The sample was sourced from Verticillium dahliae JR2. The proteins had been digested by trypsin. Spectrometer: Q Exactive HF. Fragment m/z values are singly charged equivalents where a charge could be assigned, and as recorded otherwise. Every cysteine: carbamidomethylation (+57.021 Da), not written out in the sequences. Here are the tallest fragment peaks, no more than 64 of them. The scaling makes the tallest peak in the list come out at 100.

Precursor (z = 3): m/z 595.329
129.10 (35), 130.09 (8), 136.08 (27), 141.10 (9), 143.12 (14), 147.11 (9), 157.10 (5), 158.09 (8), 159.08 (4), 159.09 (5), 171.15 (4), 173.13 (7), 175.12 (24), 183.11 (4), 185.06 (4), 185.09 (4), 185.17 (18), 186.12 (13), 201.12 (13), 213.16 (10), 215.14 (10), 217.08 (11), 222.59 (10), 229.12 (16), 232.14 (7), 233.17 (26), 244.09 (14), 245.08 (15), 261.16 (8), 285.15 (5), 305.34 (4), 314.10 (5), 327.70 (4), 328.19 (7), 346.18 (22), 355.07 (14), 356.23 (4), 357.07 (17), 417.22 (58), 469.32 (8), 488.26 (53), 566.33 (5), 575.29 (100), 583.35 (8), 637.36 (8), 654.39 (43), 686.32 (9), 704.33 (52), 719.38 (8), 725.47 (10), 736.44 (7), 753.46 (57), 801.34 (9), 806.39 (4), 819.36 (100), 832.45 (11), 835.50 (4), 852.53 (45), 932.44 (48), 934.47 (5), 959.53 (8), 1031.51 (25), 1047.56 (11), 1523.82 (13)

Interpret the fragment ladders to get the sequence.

Neutral mass 1782.965 Da (precursor m/z 595.329, 3+).

y ladder (C-terminus first), start = water + proton (19.018):
y1 175.12: +156.10 = R
y2 232.14: +57.02 = G
y3 346.18: +114.04 = N
y4 417.22: +71.04 = A
y5 488.26: +71.04 = A
y6 575.29: +87.03 = S
y7 704.33: +129.04 = E
y8 819.36: +115.03 = D
y9 932.44: +113.08 = L/I
y10 1031.51: +99.07 = V
Mass difference, last y ion to MH+: 752.46 = an unresolved gap

b-ion ladder, read starting at the N-terminus, from a single proton (1.007):
b2 186.12: +185.11 = a gap consistent with G + K
b4 356.23: +170.11 = a gap consistent with A + V, or G + L/I
b5 469.32: +113.09 = L/I
b6 583.35: +114.03 = N
b7 654.39: +71.04 = A
b8 753.46: +99.07 = V
b9 852.53: +99.07 = V

That gives [gap 185.11][gap 170.11]LNAVVLDESAANGR; these steps do not settle the rest. Any L could be I.

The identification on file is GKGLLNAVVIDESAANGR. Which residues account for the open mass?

GK weighs 185.116, for the gap of 185.11.
GL weighs 170.106, for the gap of 170.11.
Peptide mass: 1782.959 Da (calculated).

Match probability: 0.99
Fragment ions:
ion	m/z
y8	819.36
y6	575.29
y4	417.22
b8	753.46
y5	488.26
y7	704.33
y9	932.44
b9	852.53
b7	654.39
y10	1031.51
y1	175.12
y3	346.18
internal-VI-CO	185.17
internal-ID	229.12
internal-DE	245.08
y15-H2O	1523.82
internal-ID-CO	201.12
b2	186.12
internal-ES	217.08
a8	725.47
internal-VI	213.16
y8-H2O	801.34
y7-H2O	686.32
b6	583.35
b7-NH3	637.36
y1-NH3	158.09
b5	469.32
y2	232.14
internal-VID	328.19
b8-NH3	736.44
b6-NH3	566.33
internal-NAV	285.15
b9-NH3	835.50
b7²⁺	327.70
internal-SA	159.08
b4	356.23